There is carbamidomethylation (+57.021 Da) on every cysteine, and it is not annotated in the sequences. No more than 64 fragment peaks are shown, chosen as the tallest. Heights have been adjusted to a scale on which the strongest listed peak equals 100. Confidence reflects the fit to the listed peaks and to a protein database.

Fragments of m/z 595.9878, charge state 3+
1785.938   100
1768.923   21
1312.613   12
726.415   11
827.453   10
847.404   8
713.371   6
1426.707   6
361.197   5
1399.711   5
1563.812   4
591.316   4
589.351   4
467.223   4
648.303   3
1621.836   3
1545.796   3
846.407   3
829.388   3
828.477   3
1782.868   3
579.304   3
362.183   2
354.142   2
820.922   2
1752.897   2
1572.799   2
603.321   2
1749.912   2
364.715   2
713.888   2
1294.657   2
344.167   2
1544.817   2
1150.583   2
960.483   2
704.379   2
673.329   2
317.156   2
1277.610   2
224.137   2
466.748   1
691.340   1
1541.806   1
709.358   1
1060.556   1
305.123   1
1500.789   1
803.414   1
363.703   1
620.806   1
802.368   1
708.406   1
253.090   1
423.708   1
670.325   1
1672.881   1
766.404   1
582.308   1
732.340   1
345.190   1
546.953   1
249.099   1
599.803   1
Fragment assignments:
m/z 589.351: y5
m/z 726.415: y6 +H
m/z 827.453: y7 +T
m/z 1294.657: y11
m/z 704.379: y12^2 +L
m/z 1544.817: y13 +H
m/z 1672.881: y14 +Q
m/z 603.321: b5
m/z 846.407: b7 +NE
m/z 423.708: b7^2
m/z 1060.556: b9 +LT
m/z 1312.613: b11 +HD
m/z 713.371: b12^2 +I
m/z 708.406: y6-18
m/z 224.137: b2-18
m/z 361.197: b3-18
m/z 362.183: b3-17
m/z 829.388: b7-17
m/z 648.303: b11-17^2
m/z 1621.836: b14-18
m/z 1785.938: prec
m/z 354.142: internal THD
m/z 467.223: internal LTHD
Proposed peptide: LQHLE(-18.01)NELTHDIITK (confidence 0.65); or LQHLENE(-18.01)LTHDIITK (confidence 0.20); or other (confidence 0.15)
The peaks do not settle the modification site.
Measured neutral mass: 1784.942 Da

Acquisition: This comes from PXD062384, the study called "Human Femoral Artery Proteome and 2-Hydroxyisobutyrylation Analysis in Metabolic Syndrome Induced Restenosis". Organism(s): Homo sapiens. The digest was prepared with trypsin. The peptides were measured on timsTOF Pro. The software merged each recognised isotope cluster into one peak at charge 1.